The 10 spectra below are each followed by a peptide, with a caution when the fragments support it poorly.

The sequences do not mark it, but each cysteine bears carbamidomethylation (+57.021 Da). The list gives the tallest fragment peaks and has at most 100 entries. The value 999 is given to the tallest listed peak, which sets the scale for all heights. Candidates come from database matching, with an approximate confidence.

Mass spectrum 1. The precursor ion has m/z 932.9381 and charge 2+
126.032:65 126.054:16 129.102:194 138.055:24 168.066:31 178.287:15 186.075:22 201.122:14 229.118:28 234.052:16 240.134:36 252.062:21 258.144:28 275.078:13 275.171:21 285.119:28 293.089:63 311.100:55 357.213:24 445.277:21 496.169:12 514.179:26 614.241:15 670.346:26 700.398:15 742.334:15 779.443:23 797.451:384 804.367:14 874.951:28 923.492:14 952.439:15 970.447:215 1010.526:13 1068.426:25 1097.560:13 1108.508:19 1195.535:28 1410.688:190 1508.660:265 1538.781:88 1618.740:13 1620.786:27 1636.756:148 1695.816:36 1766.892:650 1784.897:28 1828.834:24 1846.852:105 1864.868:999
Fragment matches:
275.171	y2 +QK
445.277	y4 +GL
700.398	y7 +PGT
797.451	y8 +P
1108.508	y11 +SGS[Phospho]
1195.535	y12 +S
1508.660	y15 +PSE
1636.756	y16 +K
229.118	b2 +VE
357.213	b3 +K
670.346	b6 +PSE
1068.426	b10
129.102	y1-H2O
258.144	y2-NH3
779.443	y8-H2O
923.492	y10-H3PO4
1010.526	y11-H3PO4
1097.560	y12-H3PO4
1410.688	y15-H3PO4
1538.781	y16-H3PO4
1618.740	y16-H2O
970.447	b10-H3PO4
1620.786	b17-H3PO4
201.122	a2
1864.868	precursor
Leading candidate: VEKPSESSGS[Phospho]PPGTGLQK
Est. probability: 0.90
Next best: VEKPSESS[Phospho]GSPPGTGLQK (0.10)
Modifications: phosphorylation on S10
Residues whose order the peaks leave open: V1-E2, P4-E6, S8-S10, P12-T14, G15-L16, Q17-K18

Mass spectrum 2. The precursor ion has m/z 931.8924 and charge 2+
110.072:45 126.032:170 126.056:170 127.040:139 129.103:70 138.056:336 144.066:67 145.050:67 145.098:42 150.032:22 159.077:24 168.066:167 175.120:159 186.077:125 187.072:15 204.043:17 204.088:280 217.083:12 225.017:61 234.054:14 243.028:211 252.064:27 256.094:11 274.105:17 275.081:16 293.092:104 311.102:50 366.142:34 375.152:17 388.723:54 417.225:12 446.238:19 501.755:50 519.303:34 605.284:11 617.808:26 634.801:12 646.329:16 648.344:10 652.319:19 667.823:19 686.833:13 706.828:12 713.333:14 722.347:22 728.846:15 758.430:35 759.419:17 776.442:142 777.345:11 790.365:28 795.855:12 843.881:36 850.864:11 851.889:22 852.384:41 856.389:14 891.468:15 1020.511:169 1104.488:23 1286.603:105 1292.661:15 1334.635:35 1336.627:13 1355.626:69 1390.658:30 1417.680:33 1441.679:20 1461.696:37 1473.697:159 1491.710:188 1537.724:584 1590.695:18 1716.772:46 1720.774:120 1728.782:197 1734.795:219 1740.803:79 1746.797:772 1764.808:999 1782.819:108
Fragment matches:
175.120	y1 +R
519.303	y4 +TSR
648.344	y5 +E
776.442	y6 +K
891.468	y7 +D
1020.511	y8 +E
617.808	y10 2+ +VD
159.077	b2 +AS
274.105	b3 +D
375.152	b4 +T
758.430	y6-H2O
759.419	y6-NH3
501.755	y8-H2O 2+
652.319	y11-H3PO4 2+
1390.658	y12-H3PO4
1491.710	y13-H3PO4
256.094	b3-H2O
1590.695	b15-H3PO4
795.855	b15-H3PO4 2+
Leading candidate: ASDTSS[Phospho]VDEDKETSRR
Est. probability: 0.80
Next best: ASDTS[Phospho]SVDEDKETSRR (0.10)

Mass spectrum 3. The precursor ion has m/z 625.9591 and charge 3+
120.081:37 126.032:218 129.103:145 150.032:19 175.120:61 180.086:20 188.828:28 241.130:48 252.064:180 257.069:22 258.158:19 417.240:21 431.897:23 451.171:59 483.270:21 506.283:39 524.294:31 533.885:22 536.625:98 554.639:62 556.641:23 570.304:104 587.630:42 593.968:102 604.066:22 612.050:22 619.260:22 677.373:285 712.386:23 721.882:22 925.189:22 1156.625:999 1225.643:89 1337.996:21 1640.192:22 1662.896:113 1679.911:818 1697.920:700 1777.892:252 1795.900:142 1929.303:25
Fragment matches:
175.120	y1 +R
483.270	y4 +PPN
677.373	y6 +PP
417.240	y7 2+ +R
1156.625	y10 +PPE
258.158	b2 +TR
570.304	y10-NH3 2+
1225.643	y11-H3PO4
241.130	b2-NH3
Leading candidate: TRS[Phospho]KS[Phospho]PPERPPPPNR
Est. probability: 0.95
Next best: n/a
Modifications: phosphorylation on S3 and phosphorylation on S5
Residues whose order the peaks leave open: T1-R2, S3-S5, P6-E8, P12-N14

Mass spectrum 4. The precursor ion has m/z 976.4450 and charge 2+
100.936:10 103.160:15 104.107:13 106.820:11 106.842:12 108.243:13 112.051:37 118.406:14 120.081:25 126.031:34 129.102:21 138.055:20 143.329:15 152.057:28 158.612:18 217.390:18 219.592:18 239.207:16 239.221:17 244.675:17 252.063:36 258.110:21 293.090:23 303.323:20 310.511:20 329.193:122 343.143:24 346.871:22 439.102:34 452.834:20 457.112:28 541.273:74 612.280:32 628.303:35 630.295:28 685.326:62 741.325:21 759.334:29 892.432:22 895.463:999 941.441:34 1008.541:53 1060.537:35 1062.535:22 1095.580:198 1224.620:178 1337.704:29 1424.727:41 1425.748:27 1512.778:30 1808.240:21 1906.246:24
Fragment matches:
329.193	y3 +GPR
541.273	y5 +PD
628.303	y6 +S
685.326	y7 +G
895.463	y9 +PL
1008.541	y10 +L
1095.580	y11 +S
1224.620	y12 +E
1337.704	y13 +L
1424.727	y14 +S
343.143	b4-H3PO4
630.295	b7-H3PO4
759.334	b8-H3PO4
457.112	int MS[Phospho]AS
1425.748	y14 isotope
Leading candidate: AMS[Phospho]ASSLESLPLGSPDGPR
Est. probability: 0.55
Next best: AMSAS[Phospho]SLESLPLGSPDGPR (0.40)

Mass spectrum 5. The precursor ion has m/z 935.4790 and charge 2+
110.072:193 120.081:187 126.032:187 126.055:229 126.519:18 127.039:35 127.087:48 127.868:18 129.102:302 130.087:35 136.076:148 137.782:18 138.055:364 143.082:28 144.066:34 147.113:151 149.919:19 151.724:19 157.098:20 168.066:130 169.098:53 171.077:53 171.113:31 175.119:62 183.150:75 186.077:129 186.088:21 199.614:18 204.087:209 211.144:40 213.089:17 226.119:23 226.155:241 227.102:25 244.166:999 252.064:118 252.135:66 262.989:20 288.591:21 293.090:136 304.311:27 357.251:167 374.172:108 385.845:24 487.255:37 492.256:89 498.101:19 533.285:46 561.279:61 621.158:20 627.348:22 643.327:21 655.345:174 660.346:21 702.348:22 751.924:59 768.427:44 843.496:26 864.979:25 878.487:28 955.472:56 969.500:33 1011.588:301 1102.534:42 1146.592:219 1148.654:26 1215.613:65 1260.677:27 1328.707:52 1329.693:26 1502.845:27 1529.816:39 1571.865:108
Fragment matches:
147.113	y1 +K
244.166	y2 +P
357.251	y3 +L
843.496	y7
1011.588	y9 +PA
1148.654	y10 +H
1502.845	y14
751.924	y14 2+
129.102	y1-H2O
130.087	y1-NH3
226.155	y2-H2O
1571.865	y15-H3PO4
374.172	int PEF
487.255	int PEFI
492.256	int PSGLH
655.345	int PAPEFI
110.072	imm. H
120.081	imm. F
Leading candidate: VTS[Phospho]PSGLHPAPEFILPK
Est. probability: 0.90
Next best: VT[Phospho]SPSGLHPAPEFILPK (0.10)
Modifications: phosphorylation on S3
Residues whose order the peaks leave open: V1-S3, P4-L7, P9-A10, P11-I14

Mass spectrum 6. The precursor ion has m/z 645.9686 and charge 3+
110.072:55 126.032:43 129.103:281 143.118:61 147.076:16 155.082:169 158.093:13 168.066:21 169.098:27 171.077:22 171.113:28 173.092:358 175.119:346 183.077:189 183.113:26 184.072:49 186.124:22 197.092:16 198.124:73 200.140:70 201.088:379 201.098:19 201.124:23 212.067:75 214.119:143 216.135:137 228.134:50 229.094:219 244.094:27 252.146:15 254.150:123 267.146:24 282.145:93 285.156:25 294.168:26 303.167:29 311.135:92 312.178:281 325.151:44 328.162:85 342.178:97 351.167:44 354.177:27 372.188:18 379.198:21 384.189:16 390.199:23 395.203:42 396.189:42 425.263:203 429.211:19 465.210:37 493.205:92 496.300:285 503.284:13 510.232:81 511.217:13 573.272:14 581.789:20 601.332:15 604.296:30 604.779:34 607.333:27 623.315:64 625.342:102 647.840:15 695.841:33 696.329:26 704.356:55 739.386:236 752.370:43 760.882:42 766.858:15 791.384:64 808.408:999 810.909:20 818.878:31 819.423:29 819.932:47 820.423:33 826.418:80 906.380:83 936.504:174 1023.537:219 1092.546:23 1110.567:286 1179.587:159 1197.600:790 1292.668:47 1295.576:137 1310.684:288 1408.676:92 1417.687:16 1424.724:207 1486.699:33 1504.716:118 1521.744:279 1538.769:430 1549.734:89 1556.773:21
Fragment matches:
175.119	y1 +R
312.178	y2 +H
425.263	y3 +I
496.300	y4 +A
625.342	y5 +E
739.386	y6 +N
906.380	y7 +S[Phospho]
604.779	y10 2+ +SSK
1295.576	y11 +S
818.878	y14 2+ +NNL
201.088	b2 +EA
158.093	y1-NH3
294.168	y2-H2O
607.333	y5-H2O
808.408	y7-H3PO4
936.504	y8-H3PO4
1023.537	y9-H3PO4
1110.567	y10-H3PO4
1197.600	y11-H3PO4
1310.684	y12-H3PO4
1424.724	y13-H3PO4
1538.769	y14-H3PO4
819.423	y15-H3PO4 2+
183.077	b2-H2O
282.145	b3-H2O
396.189	b4-H2O
510.232	b5-H2O
511.217	b5-NH3
623.315	b6-H2O
173.092	a2
143.118	int AV-CO
171.113	int AV
183.113	int LS-H2O
186.124	int VN-CO
198.124	int SK-H2O
200.140	int NL-CO
201.098	int NN-CO
201.124	int LS
214.119	int VN
216.135	int SK
228.134	int NL
229.094	int NN
244.094	int NE
285.156	int AVN
303.167	int SSK
328.162	int VNN
342.178	int NNL
390.199	int SSSK
429.211	int NNLS
110.072	imm. H
819.932	y15-H3PO4 2+ isotope
820.423	y15-H3PO4 2+ 2nd isotope
Leading candidate: EAVNNLSSSKS[Phospho]NEAIHR
Est. probability: 0.98
Next best: n/a
Modifications: phosphorylation on S11
Residues whose order the peaks leave open: E1-A2, N4-L6, S8-K10

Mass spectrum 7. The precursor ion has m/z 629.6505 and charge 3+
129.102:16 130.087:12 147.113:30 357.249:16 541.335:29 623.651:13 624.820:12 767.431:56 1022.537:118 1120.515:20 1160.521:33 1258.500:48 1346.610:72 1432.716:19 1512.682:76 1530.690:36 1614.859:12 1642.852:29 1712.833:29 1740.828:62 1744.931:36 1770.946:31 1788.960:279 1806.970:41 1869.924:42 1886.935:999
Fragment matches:
147.113	y1 +K
357.249	y3 +PI
541.335	y5 +PS
767.431	y7 +PE
1120.515	b9
1346.610	b11 +PE
1530.690	b13 +PS
1740.828	b15 +PI
129.102	y1-H2O
130.087	y1-NH3
1712.833	y15-H2O
1022.537	b9-H3PO4
624.820	b11-H3PO4 2+
1432.716	b13-H3PO4
1512.682	b13-H2O
1642.852	b15-H3PO4
623.651	precursor-H2O 3+
1886.935	precursor
Leading candidate: RELPAERTS[Phospho]PEPSPIK
Est. probability: 0.80
Next best: RELPAERT[Phospho]SPEPSPIK (0.10)

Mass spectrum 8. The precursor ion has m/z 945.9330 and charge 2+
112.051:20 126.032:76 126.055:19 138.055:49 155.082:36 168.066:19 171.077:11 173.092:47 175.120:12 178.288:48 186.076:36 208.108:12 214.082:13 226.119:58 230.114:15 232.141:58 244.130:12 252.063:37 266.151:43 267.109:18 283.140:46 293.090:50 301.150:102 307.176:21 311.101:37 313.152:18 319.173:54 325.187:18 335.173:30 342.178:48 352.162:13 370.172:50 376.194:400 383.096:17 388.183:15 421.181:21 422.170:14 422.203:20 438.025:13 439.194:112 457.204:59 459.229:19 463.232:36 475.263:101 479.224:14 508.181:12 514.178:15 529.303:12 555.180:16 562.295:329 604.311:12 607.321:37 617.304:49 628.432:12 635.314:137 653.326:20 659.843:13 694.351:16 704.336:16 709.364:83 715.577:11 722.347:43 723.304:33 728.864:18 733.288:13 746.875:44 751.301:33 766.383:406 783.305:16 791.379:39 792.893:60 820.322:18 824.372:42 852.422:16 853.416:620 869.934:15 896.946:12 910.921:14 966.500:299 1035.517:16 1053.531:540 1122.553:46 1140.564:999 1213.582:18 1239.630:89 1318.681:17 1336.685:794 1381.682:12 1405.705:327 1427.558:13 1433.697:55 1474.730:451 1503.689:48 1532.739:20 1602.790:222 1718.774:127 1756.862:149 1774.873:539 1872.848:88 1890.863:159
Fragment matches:
175.120	y1 +R
232.141	y2 +G
319.173	y3 +S
376.194	y4 +G
475.263	y5 +V
562.295	y6 +S
709.364	y7 +F
766.383	y8 +G
853.416	y9 +S
966.500	y10 +L
1053.531	y11 +S
1140.564	y12 +S
1239.630	y13 +V
1336.685	y14 +P
1503.689	y15 +S[Phospho]
824.372	y17 2+ +GS
1718.774	y18 +A
173.092	b2 +AT
244.130	b3 +A
301.150	b4 +G
388.183	b5 +S
555.180	b6 +S[Phospho]
751.301	b8 +PV
1035.517	y11-H2O
1122.553	y12-H2O
1318.681	y14-H2O
659.843	y14-H2O 2+
1405.705	y15-H3PO4
746.875	y16-H3PO4 2+
155.082	b2-H2O
226.119	b3-H2O
283.140	b4-H2O
370.172	b5-H2O
457.204	b6-H3PO4
653.326	b8-H3PO4
733.288	b8-H2O
820.322	b9-H2O
1474.730	b17-H3PO4
723.304	a8
896.946	precursor-H3PO4 2+
1890.863	precursor
230.114	int TAG
383.096	int AGSS[Phospho]
Leading candidate: ATAGSS[Phospho]PVSSLSGFSVGSGR
Est. probability: 0.99
Next best: n/a
Modifications: phosphorylation on S6
Residues whose order the peaks leave open: A1-T2

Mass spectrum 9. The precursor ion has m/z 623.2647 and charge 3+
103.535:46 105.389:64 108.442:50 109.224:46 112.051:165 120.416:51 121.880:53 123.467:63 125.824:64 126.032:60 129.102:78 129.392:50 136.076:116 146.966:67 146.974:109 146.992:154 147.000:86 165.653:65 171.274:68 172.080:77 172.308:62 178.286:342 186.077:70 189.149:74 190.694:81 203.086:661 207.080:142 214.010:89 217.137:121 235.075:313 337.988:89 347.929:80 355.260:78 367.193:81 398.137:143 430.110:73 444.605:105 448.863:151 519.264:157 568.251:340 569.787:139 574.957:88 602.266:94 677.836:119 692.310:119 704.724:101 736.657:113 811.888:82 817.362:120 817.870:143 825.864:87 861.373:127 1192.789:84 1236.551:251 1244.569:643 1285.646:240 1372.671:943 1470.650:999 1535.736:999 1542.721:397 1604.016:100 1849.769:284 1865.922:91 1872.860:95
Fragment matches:
568.251	y9 2+
1236.551	y10 +T
692.310	y11 2+ +F
1470.650	y12 +S
817.362	y13 2+ +Y
235.075	b2 +M[Oxidation]S
398.137	b3 +Y
519.264	y9-H3PO4 2+
569.787	y10-H3PO4 2+
1285.646	y11-H3PO4
1372.671	y12-H3PO4
1535.736	y13-H3PO4
811.888	y14-H3PO4 2+
207.080	a2
136.076	imm. Y
817.870	y13 2+ isotope
Leading candidate: M[Oxidation]SYSFTPRPNSQNS[Phospho]R
Est. probability: 0.55
Next best: M[Oxidation]SYSFTPRPNS[Phospho]QNSR (0.35)

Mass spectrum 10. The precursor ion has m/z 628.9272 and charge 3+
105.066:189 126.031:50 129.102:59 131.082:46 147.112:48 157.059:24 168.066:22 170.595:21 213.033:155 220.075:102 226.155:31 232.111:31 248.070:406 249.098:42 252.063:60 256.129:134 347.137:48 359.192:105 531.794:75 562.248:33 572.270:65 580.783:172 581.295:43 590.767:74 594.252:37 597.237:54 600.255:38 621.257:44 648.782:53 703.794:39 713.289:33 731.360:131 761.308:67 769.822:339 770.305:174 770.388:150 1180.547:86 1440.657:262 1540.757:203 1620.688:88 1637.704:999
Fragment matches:
147.112	y1 +K
359.192	y3 +PD
731.360	y7
562.248	y10 2+ +PKS[Phospho]
590.767	y11 2+ +G
769.822	y14 2+ +NED
1637.704	y15 +V
248.070	b2 +SC
347.137	b3 +V
129.102	y1-H2O
703.794	y13-H2O 2+
1440.657	y14-H3PO4
761.308	y14-NH3 2+
1620.688	y15-NH3
220.075	a2
226.155	int PK
Leading candidate: SCVNEDGPKS[Phospho]PTSSPDK
Est. probability: 0.85
Next best: n/a
Modifications: phosphorylation on S10
Residues whose order the peaks leave open: S1-C2, N4-D6, P8-S10, P11-S14, P15-D16

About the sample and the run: This sample is of Exaiptasia diaphana origin. Digestion enzyme: trypsin. Multiply charged fragments may be listed at their singly charged m/z, since the data were charge-deconvoluted.